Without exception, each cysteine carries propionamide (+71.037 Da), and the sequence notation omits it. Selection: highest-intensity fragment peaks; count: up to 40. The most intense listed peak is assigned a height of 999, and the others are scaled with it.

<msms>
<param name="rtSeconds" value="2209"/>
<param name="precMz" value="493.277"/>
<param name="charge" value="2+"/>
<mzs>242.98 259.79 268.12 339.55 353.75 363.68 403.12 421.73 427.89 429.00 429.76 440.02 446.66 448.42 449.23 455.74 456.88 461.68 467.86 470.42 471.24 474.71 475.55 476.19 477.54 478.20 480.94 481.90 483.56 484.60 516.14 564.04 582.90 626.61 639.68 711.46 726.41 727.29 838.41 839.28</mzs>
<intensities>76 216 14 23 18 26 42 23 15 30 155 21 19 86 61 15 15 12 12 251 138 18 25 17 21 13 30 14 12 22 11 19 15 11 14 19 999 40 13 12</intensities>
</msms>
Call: MQPLLQQK
ID confidence: 99%
PTMs: none; Calculated mass: 984.5426 Da; Explained intensity: 64%; Backbone bonds with an ion: 3 of 7; From protein: Zinc resistance-associated protein (Defa_17690, A0ABQ0E9H5); Position in protein: 62-69; Protein's organism: Desulfovibrio falkowii; Stretches of unproven order: M1-Q2, P3-L4, Q6-K8
Ion assignments: 242.98 = b2-NH3, 259.79 = b2, 363.68 = y6²⁺, 403.12 = y3, 470.42 = b4, 726.41 = y6, 727.29 = y6 M+1

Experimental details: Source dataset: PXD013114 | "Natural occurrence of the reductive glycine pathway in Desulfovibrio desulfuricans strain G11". The analysed material came from Desulfovibrio falkowii. Conditions of this sample: strain: G11 (DSM 7057); material: cells; medium: heterotrophic (acetate/H2/CO2/sulphate); time: late exponential phase. The protease here was trypsin. Instrument: LTQ Orbitrap (fragmentation by CID). Fragment masses are of low resolution, good to about 0.5 m/z.